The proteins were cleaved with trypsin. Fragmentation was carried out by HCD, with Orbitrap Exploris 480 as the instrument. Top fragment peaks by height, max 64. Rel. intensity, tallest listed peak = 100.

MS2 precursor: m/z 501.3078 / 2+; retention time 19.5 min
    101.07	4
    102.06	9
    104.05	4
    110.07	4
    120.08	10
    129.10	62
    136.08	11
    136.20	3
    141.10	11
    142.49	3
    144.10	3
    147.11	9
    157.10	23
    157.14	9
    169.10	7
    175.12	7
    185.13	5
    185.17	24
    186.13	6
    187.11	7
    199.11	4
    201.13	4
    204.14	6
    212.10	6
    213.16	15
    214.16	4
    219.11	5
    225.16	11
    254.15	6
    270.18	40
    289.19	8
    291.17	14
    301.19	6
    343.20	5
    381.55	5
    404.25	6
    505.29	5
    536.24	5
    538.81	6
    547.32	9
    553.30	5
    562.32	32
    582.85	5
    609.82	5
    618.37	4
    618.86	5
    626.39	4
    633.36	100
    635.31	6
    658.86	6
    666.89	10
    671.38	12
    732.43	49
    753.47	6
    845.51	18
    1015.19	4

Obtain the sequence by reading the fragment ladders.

Neutral mass 1000.601 Da (precursor m/z 501.3078, 2+).

y ladder as read from the C-terminus, with water plus a proton (19.018) as the base:
y1 147.11: +128.09 = K
y2 204.14: +57.03 = G
y3 291.17: +87.03 = S
y4 404.25: +113.08 = L/I
y5 505.29: +101.04 = T
y6 562.32: +57.03 = G
y7 633.36: +71.04 = A
y8 732.43: +99.07 = V
y9 845.51: +113.08 = L/I
Interval from the last y ion to the full peptide (MH+): 156.10 = a gap that could be R, or G + V

b ladder (N-terminus first), start = proton (1.007):
b ion 157.10: +156.09 = a gap that could be R, or G + V
b ion 270.18: +113.08 = L/I

Putting the steps together: [gap 156.09]LVAGTLSGK. This is not a full sequence. L is written for L/I.

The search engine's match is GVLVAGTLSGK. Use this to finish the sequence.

GV accounts for the 156.09 gap (calc. 156.090).
Calculated mass 1000.592 Da; observed 1000.601 Da.

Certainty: 0.99
Ions assigned: 633.36: y7; 129.10: a2; 732.43: y8; 270.18: b3; 562.32: y6; 185.17: VL-CO internal; 157.10: b2; 845.51: y9; 213.16: VL internal; 291.17: y3; 147.11: y1; 187.11: y2-NH3; 404.25: y4; 204.14: y2; 186.13: y2-H2O; 505.29: y5; 343.20: AGTL internal; 201.13: LS internal